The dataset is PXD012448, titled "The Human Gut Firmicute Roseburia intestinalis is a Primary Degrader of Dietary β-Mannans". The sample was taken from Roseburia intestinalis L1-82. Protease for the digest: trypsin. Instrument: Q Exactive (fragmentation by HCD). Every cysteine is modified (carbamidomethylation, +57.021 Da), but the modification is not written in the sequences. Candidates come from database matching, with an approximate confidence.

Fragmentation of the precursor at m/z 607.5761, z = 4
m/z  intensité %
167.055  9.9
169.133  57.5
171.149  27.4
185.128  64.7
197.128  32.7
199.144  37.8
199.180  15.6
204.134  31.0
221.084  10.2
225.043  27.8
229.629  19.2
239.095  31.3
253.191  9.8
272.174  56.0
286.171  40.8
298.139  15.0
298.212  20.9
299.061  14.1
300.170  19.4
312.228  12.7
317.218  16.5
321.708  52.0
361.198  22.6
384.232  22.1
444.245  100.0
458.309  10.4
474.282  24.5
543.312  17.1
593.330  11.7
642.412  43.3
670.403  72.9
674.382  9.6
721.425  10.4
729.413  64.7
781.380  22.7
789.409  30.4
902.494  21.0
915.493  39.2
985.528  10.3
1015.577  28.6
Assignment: FGRLPVPVFNDEATYKFEIGK, secure
Precursor error: +4.9 ppm | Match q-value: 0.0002 | Protein: 1-deoxy-D-xylulose-5-phosphate synthase (dxs_1, C7GFA2) | Protein positions: 165-185 | Residues whose order the peaks leave open: F1-R3, F9-A13, T14-Y15, F17-E18, G20-K21
Explained peaks:
mz,ion
204.134,y2
317.218,y3
593.330,y5
721.425,y6
985.528,y8
781.380,y13++
361.198,b3
474.282,b4
286.171,b5++
670.403,b6
384.232,b7++
642.412,a6
Likely interfering peptide: VVLIDTDIGLR/2 at m/z 607.36, with b2 199.144, b3 312.228, y4 458.309, y6 674.382, y7 789.409, y8 902.494, y9 1015.577